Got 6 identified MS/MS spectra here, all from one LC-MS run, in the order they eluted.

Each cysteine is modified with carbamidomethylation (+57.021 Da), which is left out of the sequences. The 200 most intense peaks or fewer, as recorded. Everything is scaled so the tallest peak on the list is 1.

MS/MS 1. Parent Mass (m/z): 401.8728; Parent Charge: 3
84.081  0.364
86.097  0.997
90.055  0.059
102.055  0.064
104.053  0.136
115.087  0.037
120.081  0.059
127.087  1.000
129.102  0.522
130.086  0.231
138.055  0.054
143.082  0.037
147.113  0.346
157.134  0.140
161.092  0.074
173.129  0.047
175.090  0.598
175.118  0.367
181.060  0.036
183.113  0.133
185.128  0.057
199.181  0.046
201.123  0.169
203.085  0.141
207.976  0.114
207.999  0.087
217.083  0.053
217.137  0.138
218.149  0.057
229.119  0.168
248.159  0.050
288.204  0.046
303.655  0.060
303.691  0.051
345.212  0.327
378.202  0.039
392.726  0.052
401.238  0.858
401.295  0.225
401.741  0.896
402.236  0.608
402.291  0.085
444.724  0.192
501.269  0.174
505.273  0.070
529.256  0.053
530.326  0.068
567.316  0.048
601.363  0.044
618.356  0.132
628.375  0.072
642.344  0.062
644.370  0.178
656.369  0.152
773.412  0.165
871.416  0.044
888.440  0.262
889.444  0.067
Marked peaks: 147.113 is y1 +K; 248.159 is y2 +T; 345.212 is y3 +P; 530.326 is y5 +GK; 644.370 is y6 +N; 773.412 is y7 +E; 888.440 is y8 +D; 444.724 is y8^2; 501.269 is y9^2 +L; 203.085 is b2 +AM; 529.256 is b10^2; 129.102 is y1-H2O; 130.086 is y1-NH3; 378.202 is y7-H2O^2; 871.416 is y8-NH3; 175.090 is a2; 201.123 is LD-CO internal; 229.119 is LD internal; 84.081 is immonium K-NH3; 86.097 is immonium L/I; 102.055 is immonium E; 104.053 is immonium M; 889.444 is y8 iso1
What it could be:
  AMLDENGKPTK - 0.99
Calculated mass: 1202.5965 Da; Precursor error: +0.0 ppm; Bonds covered: 8 of 10; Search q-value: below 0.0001

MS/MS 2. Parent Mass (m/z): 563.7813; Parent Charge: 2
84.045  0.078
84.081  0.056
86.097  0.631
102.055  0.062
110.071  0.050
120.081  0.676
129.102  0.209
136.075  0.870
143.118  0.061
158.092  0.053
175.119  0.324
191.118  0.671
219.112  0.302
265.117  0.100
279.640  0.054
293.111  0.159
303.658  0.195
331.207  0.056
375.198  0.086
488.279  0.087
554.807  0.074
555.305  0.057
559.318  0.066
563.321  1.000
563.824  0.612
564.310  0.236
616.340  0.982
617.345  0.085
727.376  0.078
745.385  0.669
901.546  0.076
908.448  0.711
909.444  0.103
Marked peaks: 175.119 is y1 +R; 375.198 is y3 +AE; 488.279 is y4 +L; 559.318 is y5 +A; 616.340 is y6 +G; 745.385 is y7 +E; 908.448 is y8 +Y; 219.112 is b2 +AF; 158.092 is y1-NH3; 727.376 is y7-H2O; 191.118 is a2; 265.117 is YE-CO internal; 293.111 is YE internal; 84.045 is immonium E-H2O; 86.097 is immonium L/I; 102.055 is immonium E; 120.081 is immonium F; 136.075 is immonium Y; 617.345 is y6 iso1; 909.444 is y8 iso1
What it could be:
  AFYEGALAER - 0.99
Calculated mass: 1125.5455 Da; Precursor error: +2.3 ppm; Bonds covered: 7 of 9; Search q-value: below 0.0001

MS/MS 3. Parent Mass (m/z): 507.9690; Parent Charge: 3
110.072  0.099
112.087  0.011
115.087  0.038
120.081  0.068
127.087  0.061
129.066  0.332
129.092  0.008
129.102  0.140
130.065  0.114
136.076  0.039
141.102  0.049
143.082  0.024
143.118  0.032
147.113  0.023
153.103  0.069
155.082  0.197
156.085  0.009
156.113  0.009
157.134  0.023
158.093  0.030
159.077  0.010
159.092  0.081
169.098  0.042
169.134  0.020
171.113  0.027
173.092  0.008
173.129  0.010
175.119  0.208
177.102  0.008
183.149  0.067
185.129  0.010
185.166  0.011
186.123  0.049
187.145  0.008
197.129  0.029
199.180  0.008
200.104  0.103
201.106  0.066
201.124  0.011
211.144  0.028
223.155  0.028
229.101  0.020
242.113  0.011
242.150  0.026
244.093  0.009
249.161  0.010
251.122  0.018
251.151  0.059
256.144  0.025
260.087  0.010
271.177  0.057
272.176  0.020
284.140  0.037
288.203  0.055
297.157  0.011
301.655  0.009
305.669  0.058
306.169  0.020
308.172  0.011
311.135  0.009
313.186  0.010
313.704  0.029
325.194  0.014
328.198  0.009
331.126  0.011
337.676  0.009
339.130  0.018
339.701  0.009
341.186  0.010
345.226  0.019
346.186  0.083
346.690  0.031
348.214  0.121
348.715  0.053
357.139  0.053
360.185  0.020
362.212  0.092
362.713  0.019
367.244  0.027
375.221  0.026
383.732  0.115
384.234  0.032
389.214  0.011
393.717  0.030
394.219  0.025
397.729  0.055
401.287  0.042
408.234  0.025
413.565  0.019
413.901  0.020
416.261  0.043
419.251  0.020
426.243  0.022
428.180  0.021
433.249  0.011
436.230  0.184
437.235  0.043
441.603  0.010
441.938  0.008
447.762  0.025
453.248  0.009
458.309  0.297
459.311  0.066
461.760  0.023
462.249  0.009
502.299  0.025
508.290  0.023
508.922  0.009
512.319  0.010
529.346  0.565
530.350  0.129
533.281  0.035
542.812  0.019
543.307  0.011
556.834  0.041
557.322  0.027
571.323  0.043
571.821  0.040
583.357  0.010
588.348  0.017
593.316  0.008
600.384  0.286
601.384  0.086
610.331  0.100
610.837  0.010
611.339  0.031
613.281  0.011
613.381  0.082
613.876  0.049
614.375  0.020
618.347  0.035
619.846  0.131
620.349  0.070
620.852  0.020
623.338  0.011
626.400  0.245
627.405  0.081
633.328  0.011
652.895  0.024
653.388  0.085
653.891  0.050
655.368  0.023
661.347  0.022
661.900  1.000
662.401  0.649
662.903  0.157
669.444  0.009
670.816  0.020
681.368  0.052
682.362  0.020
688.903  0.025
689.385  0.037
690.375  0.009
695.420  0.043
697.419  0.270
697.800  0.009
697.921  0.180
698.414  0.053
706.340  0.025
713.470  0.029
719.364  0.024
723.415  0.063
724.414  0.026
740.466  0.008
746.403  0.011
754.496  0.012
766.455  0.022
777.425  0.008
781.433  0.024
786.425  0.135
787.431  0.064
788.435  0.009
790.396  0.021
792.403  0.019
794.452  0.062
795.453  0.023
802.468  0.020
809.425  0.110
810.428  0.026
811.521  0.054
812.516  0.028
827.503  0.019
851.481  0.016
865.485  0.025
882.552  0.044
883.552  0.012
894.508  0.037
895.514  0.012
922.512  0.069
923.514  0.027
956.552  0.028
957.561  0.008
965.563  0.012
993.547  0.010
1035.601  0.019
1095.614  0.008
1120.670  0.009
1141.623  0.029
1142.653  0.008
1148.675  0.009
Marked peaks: 175.119 is y1 +R; 288.203 is y2 +L; 401.287 is y3 +I; 458.309 is y4 +G; 529.346 is y5 +A; 600.384 is y6 +A; 713.470 is y7 +L; 956.552 is y9 +EN; 556.834 is y10^2 +R; 661.900 is y12^2 +PL; 441.603 is y12^3; 697.419 is y13^2 +A; 129.066 is b2 +GA; 200.104 is b3 +A; 297.157 is b4 +P; 809.425 is b8; 922.512 is b9 +L; 461.760 is b9^2; 993.547 is b10 +A; 158.093 is y1-NH3; 271.177 is y2-NH3; 512.319 is y5-NH3; 583.357 is y6-NH3; 652.895 is y12-H2O^2; 653.388 is y12-NH3^2; 688.903 is y13-NH3^2; 792.403 is b8-NH3; 453.248 is b9-NH3^2; 781.433 is a8; 115.087 is AA-CO internal; 141.102 is AP-CO internal; 143.082 is AA internal; 143.118 is GI-CO internal; 157.134 is LA-CO internal; 169.098 is AP internal; 171.113 is GI internal; 183.149 is PL-CO internal; 185.129 is LA internal; 211.144 is PL internal; 242.150 is AGI internal; 244.093 is EN internal; 313.186 is LAAG internal; 367.244 is PLR internal; 610.331 is PLREN internal; 723.415 is PLRENL internal; 112.087 is immonium R-NH3; 441.938 is y12^3 iso1; 459.311 is y4 iso1; 530.350 is y5 iso1; 601.384 is y6 iso1; 611.339 is PLREN internal iso1; 653.891 is y12-NH3^2 iso1; 662.401 is y12^2 iso1; 662.903 is y12^2 iso2; 697.921 is y13^2 iso1; 724.414 is PLRENL internal iso1; 810.428 is b8 iso1; 923.514 is b9 iso1; 957.561 is y9 iso1
What it could be:
  GAAPLRENLAAGILR - 0.99
Calculated mass: 1520.8787 Da; Precursor error: +4.2 ppm; Bonds covered: 12 of 14; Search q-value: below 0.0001
Likely co-fragmented peptide: HLGQPWAPGSDAGKPLAGLR, charge 4, m/z 507.78; its peaks: 251.151 is b2; 308.172 is b3; 345.226 is y3; 416.261 is y4; 436.230 is b4; 533.281 is b5; 626.400 is y6; 719.364 is b6; 754.496 is y7; 790.396 is b7; 811.521 is y8; 882.552 is y9

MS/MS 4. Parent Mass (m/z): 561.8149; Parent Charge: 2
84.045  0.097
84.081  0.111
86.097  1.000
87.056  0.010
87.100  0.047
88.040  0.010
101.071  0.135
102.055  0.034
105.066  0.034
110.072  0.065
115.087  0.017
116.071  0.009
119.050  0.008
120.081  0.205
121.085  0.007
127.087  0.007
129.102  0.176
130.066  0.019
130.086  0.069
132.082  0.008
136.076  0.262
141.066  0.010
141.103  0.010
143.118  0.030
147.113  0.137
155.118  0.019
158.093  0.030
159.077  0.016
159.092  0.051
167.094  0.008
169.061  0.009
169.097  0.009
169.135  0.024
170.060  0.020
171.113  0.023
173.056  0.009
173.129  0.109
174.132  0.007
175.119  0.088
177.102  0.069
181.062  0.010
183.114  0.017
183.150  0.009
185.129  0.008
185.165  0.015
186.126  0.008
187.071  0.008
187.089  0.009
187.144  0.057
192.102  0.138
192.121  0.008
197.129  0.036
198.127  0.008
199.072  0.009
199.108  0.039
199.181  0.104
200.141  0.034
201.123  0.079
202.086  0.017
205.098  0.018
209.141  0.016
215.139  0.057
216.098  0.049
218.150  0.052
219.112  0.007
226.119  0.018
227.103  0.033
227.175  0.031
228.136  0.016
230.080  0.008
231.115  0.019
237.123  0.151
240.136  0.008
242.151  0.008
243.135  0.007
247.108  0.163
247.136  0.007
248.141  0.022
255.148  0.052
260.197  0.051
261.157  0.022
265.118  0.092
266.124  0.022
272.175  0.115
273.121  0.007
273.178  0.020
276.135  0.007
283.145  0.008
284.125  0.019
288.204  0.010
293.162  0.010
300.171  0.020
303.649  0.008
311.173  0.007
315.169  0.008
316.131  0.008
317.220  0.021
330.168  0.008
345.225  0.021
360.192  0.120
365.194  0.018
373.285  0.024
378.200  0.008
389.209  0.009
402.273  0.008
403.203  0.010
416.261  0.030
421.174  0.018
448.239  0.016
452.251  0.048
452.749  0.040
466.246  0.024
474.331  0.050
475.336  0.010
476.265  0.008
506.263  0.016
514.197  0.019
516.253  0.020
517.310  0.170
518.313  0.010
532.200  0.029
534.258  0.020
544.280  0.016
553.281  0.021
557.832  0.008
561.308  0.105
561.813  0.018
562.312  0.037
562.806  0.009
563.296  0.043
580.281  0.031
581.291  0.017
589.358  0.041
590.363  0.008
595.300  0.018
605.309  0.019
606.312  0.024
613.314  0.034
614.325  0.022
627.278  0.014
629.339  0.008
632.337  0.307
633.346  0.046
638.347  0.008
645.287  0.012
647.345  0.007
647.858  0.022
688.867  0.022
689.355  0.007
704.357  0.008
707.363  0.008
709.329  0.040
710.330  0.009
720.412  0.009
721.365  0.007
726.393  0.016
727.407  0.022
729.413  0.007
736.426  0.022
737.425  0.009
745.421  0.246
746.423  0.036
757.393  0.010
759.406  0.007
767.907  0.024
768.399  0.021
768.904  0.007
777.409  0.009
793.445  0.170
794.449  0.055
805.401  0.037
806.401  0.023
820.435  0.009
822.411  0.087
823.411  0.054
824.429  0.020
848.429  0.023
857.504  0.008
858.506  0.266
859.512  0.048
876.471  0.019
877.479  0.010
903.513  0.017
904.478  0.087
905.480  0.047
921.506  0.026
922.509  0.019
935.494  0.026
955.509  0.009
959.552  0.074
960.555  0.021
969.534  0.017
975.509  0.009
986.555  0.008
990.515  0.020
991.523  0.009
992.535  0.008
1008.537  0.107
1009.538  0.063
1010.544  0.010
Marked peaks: 175.119 is y1 +R; 288.204 is y2 +L; 345.225 is y3 +G; 416.261 is y4 +A; 517.310 is y5 +T; 632.337 is y6 +D; 745.421 is y7 +I; 858.506 is y8 +L; 959.552 is y9 +T; 265.118 is b2 +YT; 378.200 is b3 +L; 606.312 is b5 +ID; 707.363 is b6 +T; 158.093 is y1-NH3; 614.325 is y6-H2O; 727.407 is y7-H2O; 247.108 is b2-H2O; 360.192 is b3-H2O; 689.355 is b6-H2O; 237.123 is a2; 561.813 is precursor^2; 143.118 is GL-CO internal; 171.113 is GL internal; 187.144 is TL-CO internal; 197.129 is TL-H2O internal; 199.181 is LI-CO internal; 215.139 is TL internal; 227.175 is LI internal; 242.151 is AGL internal; 330.168 is IDT internal; 86.097 is immonium L/I; 88.040 is immonium D; 136.076 is immonium Y; 87.100 is immonium L/I iso1; 266.124 is b2 iso1; 518.313 is y5 iso1; 633.346 is y6 iso1; 746.423 is y7 iso1; 859.512 is y8 iso1; 960.555 is y9 iso1
What it could be:
  YTLIDTAGLR - 0.99
Calculated mass: 1121.6081 Da; Precursor error: +6.4 ppm; Bonds covered: 9 of 9; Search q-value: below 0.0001
Likely co-fragmented peptide: ISQGFDTLLK, charge 2, m/z 561.31; its peaks: 147.113 is y1; 201.123 is b2; 260.197 is y2; 373.285 is y3; 474.331 is y4; 589.358 is y5; 736.426 is y6; 793.445 is y7; 921.506 is y8; 975.509 is b9; 1008.537 is y9

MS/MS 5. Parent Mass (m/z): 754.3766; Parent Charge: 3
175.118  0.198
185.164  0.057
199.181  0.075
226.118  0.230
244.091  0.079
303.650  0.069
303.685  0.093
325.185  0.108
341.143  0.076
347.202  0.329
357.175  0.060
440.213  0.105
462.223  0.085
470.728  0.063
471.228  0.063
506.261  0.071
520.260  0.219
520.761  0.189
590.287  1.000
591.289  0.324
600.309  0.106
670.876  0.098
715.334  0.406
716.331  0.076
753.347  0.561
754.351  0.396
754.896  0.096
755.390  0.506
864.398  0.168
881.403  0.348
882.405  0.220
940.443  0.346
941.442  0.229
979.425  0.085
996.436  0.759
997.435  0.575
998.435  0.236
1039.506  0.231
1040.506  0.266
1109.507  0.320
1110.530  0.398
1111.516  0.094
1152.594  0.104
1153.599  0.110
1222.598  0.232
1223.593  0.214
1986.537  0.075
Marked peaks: 175.118 is y1 +R; 347.202 is y3 +TA; 462.223 is y4 +D; 590.287 is y6 +GA; 881.403 is y8 +QY; 996.436 is y9 +D; 1109.507 is y10 +I; 1222.598 is y11 +L; 600.309 is b6; 715.334 is b7 +D; 940.443 is b9 +PQ; 470.728 is b9^2; 1039.506 is b10 +V; 520.260 is b10^2; 1152.594 is b11 +L; 226.118 is PQ internal; 244.091 is DQ internal; 325.185 is PQV internal; 341.143 is DPQ internal; 357.175 is IDQ internal; 440.213 is VDPQ internal; 471.228 is b9^2 iso1; 520.761 is b10^2 iso1; 591.289 is y6 iso1; 716.331 is b7 iso1; 882.405 is y8 iso1; 941.442 is b9 iso1; 997.435 is y9 iso1; 998.435 is y9 iso2; 1040.506 is b10 iso1; 1153.599 is b11 iso1; 1223.593 is y11 iso1
What it could be:
  SKNNGVDPQVLIDQYGADTAR - 0.99
Calculated mass: 2260.1084 Da; Precursor error: -0.2 ppm; Bonds covered: 11 of 20; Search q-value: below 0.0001

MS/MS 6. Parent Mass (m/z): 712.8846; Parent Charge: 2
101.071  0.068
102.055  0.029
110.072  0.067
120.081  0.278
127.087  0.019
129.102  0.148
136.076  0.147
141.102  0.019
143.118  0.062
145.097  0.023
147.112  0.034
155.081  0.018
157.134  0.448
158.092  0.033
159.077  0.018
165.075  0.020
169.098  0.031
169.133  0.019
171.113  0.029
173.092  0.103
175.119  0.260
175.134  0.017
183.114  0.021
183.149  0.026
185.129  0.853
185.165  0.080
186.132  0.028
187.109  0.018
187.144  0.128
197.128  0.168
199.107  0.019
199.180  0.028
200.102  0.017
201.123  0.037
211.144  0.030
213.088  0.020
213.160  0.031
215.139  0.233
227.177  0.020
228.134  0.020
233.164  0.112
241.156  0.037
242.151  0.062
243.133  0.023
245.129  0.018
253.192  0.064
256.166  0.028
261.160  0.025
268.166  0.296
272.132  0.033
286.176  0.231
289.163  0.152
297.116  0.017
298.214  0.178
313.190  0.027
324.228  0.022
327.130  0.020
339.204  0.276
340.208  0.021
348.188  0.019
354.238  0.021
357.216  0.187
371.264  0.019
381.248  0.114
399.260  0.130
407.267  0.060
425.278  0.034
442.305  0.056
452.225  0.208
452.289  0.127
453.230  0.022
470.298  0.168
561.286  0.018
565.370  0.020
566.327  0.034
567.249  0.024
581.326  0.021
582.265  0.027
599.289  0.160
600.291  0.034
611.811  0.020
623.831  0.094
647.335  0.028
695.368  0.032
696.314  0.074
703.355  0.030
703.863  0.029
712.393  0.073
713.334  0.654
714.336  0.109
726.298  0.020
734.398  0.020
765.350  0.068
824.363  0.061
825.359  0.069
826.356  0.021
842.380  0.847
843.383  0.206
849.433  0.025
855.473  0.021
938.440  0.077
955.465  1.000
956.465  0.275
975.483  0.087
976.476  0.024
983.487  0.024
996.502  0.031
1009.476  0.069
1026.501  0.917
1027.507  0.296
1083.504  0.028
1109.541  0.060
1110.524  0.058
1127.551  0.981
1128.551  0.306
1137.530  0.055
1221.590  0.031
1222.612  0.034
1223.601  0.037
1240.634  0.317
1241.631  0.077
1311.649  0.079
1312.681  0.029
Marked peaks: 175.119 is y1 +R; 289.163 is y2 +N; 452.225 is y3 +Y; 599.289 is y4 +F; 842.380 is y6 +EN; 955.465 is y7 +L; 1026.501 is y8 +A; 1127.551 is y9 +T; 1240.634 is y10 +L; 185.129 is b2 +LA; 298.214 is b3 +L; 399.260 is b4 +T; 470.298 is b5 +A; 158.092 is y1-NH3; 582.265 is y4-NH3; 696.314 is y5-NH3; 824.363 is y6-H2O; 825.359 is y6-NH3; 938.440 is y7-NH3; 1009.476 is y8-NH3; 1109.541 is y9-H2O; 1110.524 is y9-NH3; 1222.612 is y10-H2O; 1223.601 is y10-NH3; 611.811 is y10-H2O^2; 647.335 is y11-H2O^2; 381.248 is b4-H2O; 452.289 is b5-H2O; 565.370 is b6-H2O; 157.134 is a2; 371.264 is a4; 442.305 is a5; 145.097 is TA-CO internal; 155.081 is TA-H2O internal; 173.092 is TA internal; 187.144 is LT-CO internal; 197.128 is LT-H2O internal; 215.139 is LT internal; 243.133 is LE internal; 268.166 is ALT-H2O internal; 286.176 is ALT internal; 357.216 is ALTA internal; 102.055 is immonium E; 120.081 is immonium F; 136.076 is immonium Y; 186.132 is b2 iso1; 453.230 is y3 iso1; 600.291 is y4 iso1; 826.356 is y6-NH3 iso1; 843.383 is y6 iso1; 956.465 is y7 iso1; 1027.507 is y8 iso1; 1128.551 is y9 iso1; 1241.631 is y10 iso1
What it could be:
  LALTALENFYNR - 0.99
Calculated mass: 1423.7460 Da; Precursor error: +6.1 ppm; Bonds covered: 9 of 11; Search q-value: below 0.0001

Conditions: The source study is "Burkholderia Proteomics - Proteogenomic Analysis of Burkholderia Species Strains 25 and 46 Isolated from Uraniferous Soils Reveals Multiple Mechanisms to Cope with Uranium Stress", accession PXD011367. Sample: Burkholderia sp. H5.7(2011). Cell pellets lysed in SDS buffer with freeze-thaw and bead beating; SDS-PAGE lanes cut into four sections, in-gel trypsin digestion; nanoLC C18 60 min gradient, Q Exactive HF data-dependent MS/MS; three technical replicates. Experimental condition: strain: SRS-46; genome: SAMN08567954; material: cells; treatment: untreated (no uranium); dose: 0 µM uranium; time: 1 day; medium: 4 M medium with 0.04% yeast extract. Protease: trypsin.